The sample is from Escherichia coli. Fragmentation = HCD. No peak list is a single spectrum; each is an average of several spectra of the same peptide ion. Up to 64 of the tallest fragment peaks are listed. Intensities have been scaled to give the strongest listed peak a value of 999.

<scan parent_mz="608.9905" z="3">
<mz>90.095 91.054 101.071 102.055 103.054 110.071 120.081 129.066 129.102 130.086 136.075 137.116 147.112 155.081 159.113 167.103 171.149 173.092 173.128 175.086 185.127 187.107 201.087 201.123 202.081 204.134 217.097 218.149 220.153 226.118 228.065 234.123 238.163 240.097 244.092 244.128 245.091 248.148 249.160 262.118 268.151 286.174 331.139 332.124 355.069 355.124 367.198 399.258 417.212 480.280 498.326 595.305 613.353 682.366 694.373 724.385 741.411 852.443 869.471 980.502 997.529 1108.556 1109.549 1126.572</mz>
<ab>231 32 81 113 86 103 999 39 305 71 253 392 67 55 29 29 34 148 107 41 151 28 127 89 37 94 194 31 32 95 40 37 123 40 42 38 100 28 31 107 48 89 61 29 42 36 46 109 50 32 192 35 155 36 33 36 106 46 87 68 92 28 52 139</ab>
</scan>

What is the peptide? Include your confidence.
FNSLTK[+8.0142]EQQQDVITR[+10.0083]
Confidence: 99%
Next best: n/a

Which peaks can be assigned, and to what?
imm. F 120.081
y4 498.326
y5 613.353
y1 185.127
y9 1126.572
int TK[+8.0142] 238.163
imm. E 102.055
y3 399.258
b2 262.118
int SL-CO 173.128
y6 741.411
b2-NH3 245.091
y8 997.529
y2 286.174
int SL 201.123
y7 869.471
imm. Q 101.071
y8-NH3 980.502
b3-H2O 331.139
y9-NH3 1109.549
y7-NH3 852.443
int QD 244.092
a2 234.123
int NS 202.081
y11^2 682.366
y6-NH3 724.385
int TK[+8.0142]-H2O 220.153
b3-NH3 332.124
y9-H2O 1108.556

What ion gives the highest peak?
m/z 120.081, ion imm. F, the immonium ion of phenylalanine.

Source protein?
Formate acetyltransferase 1 (pflB, P09373), residues 740 to 754.

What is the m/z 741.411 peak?
m/z 741.411, ion y6, the last 6 residues (QDVITR), charge 1+.